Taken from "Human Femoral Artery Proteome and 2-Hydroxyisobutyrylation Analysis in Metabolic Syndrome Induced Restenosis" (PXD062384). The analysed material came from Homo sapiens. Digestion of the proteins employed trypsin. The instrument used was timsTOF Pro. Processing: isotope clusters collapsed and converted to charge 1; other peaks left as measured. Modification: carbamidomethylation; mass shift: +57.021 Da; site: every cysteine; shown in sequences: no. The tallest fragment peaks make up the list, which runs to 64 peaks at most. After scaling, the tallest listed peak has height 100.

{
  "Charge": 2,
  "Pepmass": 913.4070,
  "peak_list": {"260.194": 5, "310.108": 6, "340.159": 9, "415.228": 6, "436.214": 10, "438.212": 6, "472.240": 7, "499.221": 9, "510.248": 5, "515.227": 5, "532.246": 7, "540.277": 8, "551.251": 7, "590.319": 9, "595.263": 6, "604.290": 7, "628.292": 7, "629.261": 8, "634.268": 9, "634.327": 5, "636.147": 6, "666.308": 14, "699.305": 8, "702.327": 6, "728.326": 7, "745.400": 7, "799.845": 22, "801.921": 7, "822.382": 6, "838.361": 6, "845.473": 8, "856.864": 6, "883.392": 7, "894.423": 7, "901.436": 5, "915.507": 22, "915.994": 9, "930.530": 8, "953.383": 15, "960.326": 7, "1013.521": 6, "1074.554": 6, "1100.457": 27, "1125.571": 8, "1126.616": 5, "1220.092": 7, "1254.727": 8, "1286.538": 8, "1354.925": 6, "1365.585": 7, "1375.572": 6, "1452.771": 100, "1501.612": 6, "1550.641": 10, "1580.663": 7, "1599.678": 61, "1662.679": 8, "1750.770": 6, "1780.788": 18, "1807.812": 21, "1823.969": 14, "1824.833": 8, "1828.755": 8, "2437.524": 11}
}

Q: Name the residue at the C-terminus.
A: Arginine (R).

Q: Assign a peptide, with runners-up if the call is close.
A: INPQSWFDN[Deamidated]GSICMR, probable

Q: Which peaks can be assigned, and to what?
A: [(1100.457, "y9"), (799.845, "y13²⁺"), (953.383, "y8"), (666.308, "y5"), (436.214, "b4-NH3"), (1286.538, "y10"), (540.277, "b5"), (1580.663, "y13-H2O"), (856.864, "y14²⁺"), (1501.612, "y12"), (838.361, "y7")]

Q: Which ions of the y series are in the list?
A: y5, y7, y8, y9, y10, y12, y13 and y14.

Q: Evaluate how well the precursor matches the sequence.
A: The computed m/z is 913.4034; the error is therefore +3.9 ppm.

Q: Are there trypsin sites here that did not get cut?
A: No site was missed.